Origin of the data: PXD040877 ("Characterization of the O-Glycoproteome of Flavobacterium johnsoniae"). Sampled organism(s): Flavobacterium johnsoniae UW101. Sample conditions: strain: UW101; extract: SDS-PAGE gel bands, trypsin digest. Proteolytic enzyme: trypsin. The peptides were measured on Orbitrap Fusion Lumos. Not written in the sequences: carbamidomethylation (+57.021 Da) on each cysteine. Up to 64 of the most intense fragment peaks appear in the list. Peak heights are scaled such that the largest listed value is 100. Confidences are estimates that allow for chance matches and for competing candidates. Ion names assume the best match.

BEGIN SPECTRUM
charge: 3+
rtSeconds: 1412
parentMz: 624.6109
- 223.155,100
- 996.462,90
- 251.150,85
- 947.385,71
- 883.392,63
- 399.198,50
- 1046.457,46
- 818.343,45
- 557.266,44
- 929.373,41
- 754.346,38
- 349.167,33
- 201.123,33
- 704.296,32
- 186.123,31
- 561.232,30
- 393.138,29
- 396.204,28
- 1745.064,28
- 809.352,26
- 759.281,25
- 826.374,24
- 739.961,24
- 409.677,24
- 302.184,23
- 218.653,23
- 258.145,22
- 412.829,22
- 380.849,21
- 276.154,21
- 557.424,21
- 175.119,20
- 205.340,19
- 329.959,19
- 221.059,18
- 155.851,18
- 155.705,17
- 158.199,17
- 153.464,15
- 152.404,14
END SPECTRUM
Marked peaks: 947.385 [y8], 883.392 [y8-CH4SO], 399.198 [y3], 1046.457 [y9], 818.343 [y7], 557.266 [y5], 929.373 [y8-H2O], 754.346 [y7-CH4SO], 704.296 [y6], 186.123 [b2], 561.232 [b5-NH3], 393.138 [int DYN], 809.352 [b7-NH3], 826.374 [b7], 409.677 [y7++]
Putative peptide: GKDYNFTVENM[Oxidation]SAHDK (very likely)
Mass error: -2.5 ppm
Matched intensity: 44%
Bonds covered: 7 of 15
Source protein: Outermembrane protein (Fjoh_3514, A5FE38)
Taxon: Flavobacterium johnsoniae
Measured neutral mass: 1870.811 Da
Order taken from the database: G1-K2, D3-T7, S12-A13, H14-K16